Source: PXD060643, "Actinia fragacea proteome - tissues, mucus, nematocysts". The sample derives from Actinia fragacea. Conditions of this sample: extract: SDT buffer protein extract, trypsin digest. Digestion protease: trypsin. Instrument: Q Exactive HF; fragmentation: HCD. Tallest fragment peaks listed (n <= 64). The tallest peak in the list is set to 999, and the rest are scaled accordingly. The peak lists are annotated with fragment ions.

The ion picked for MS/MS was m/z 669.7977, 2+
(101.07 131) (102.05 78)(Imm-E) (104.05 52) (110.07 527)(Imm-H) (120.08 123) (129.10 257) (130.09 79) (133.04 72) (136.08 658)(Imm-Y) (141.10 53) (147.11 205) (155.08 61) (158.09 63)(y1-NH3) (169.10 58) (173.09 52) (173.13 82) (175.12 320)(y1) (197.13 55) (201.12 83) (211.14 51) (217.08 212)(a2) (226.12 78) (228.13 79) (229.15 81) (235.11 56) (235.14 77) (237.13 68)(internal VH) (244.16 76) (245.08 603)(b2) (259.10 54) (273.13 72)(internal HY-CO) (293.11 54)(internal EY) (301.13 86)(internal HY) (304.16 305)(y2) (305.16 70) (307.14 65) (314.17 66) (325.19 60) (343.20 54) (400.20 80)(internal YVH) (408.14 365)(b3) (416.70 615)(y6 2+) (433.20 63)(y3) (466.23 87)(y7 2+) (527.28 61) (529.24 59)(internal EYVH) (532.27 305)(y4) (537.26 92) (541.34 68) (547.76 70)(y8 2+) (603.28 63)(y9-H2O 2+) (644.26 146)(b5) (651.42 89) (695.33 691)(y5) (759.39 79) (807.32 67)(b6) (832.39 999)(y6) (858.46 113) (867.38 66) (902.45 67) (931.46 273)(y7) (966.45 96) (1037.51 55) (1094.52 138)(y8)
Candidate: DEYVHYVEER
Probability: 99%
Theoretical neutral mass: 1337.5888 Da
Mass error: -5.9 ppm
From protein: Pyruvate kinase (LOC116300021, A0A6P8I9C5)
Protein positions: 8-17
Observed mass: 1337.581 Da